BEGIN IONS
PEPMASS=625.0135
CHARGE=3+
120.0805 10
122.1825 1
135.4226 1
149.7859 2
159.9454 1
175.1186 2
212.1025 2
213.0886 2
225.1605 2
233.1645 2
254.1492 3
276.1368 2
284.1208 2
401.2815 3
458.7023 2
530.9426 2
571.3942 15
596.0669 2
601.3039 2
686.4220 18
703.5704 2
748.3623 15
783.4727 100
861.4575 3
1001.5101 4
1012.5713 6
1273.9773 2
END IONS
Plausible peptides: {"M[+15.9949]KEPVFLGTAPN[+0.9840]GIIIR": 0.98}
Molecular formula: C85H141N21O24S
Calculated mass: 1872.0179 Da
Error: +0.4 ppm
Intensity explained: 88%
Bonds covered: 9 of 16
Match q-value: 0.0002
Protein match: non-specific serine/threonine protein kinase (LOC113503141, A0A7E5WKW3)
Neutral mass: 1872.019 Da
Identified fragments:
783.4727: y7
686.4220: y6
571.3942: y5
748.3623: b6
120.0805: imm. F
1012.5713: y10
1001.5101: b9-H2O
861.4575: b7
401.2815: y3
175.1186: y1
276.1368: b2
213.0886: int(PN[+0.9840])
601.3039: b5

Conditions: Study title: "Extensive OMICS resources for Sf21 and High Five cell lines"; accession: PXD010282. The study's record names Spodoptera frugiperda and Trichoplusia ni. Experimental condition: strain: High Five; material: cells; extract: tryptic peptides, high pH reversed-phase prefractionated; method: MaxQuant Andromeda peak list, HCD FTMS. Digestion was done with trypsin. Processing: isotope clusters collapsed and converted to charge 1; other peaks left as measured.